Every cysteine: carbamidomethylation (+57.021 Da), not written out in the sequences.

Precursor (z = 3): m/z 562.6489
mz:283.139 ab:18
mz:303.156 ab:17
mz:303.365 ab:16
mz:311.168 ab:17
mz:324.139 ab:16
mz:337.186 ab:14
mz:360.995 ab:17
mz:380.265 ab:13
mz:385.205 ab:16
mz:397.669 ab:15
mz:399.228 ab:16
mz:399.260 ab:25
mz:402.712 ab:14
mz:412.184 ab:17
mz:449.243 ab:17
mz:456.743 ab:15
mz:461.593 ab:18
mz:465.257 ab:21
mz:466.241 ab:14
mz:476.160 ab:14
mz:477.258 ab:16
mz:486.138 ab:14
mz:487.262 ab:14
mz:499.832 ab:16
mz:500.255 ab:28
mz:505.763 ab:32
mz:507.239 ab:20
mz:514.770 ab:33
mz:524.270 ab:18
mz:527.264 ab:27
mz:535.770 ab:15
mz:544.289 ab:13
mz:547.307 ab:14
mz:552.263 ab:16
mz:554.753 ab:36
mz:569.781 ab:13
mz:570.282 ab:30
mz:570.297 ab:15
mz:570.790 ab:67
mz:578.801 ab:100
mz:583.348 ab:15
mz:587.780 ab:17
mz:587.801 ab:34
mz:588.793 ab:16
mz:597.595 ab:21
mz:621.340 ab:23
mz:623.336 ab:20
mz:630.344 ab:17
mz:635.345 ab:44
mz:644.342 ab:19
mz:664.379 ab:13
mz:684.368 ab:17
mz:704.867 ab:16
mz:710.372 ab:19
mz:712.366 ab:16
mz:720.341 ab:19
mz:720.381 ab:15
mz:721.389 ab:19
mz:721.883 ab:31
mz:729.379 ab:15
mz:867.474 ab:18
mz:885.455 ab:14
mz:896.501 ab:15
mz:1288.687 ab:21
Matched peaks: 303.16 b6-NH3++, 399.26 y4, 456.74 b9-NH3++, 465.26 b9++, 500.26 b10-NH3++, 535.77 b11-NH3++, 544.29 b11++, 578.80 b12-H2O++, 587.80 b12++, 635.35 b13-H2O++, 644.34 b13++, 684.37 b14-NH3++, 712.37 b15-H2O++, 721.39 b15++
Peptide matches:
1. QVASHVGLHSASIPGIL, probability 0.35
Neutral mass: 1684.925 Da

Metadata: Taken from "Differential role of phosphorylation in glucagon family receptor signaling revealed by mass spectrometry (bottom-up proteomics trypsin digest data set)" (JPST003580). Sample species: Homo sapiens. Conditions of this sample: strain: FreeStyle 293-F; material: cells; treatment: glucagon (1-29); dose: 1 µM; time: 10 min. Enzyme: trypsin.